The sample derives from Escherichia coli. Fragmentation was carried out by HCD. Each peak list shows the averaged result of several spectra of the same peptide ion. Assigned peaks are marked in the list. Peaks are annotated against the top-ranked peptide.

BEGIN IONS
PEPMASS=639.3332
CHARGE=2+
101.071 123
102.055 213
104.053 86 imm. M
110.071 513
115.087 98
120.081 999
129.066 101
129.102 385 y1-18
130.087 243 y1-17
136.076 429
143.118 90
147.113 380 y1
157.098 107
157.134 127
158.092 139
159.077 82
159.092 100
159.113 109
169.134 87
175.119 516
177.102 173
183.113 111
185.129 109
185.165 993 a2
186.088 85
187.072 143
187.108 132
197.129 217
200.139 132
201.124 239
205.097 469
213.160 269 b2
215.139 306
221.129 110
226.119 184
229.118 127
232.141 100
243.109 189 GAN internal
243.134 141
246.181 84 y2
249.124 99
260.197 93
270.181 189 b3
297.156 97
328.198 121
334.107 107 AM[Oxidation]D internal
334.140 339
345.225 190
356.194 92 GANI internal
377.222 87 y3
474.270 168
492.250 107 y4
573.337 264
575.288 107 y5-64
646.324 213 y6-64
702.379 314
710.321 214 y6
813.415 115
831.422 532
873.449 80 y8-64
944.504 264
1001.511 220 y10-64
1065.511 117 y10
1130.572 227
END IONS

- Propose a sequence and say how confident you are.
  LVGANIAM[Oxidation]DMVK
Conf.: 0.99

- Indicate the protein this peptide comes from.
  5,10-methylenetetrahydrofolate reductase (metF, P0AEZ1), residues 251 to 262.

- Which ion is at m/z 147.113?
  Identity of m/z 147.113: y1 - the last residue (K), charge 1+.

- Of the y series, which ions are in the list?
  y1, y2, y3, y4, y6 and y10.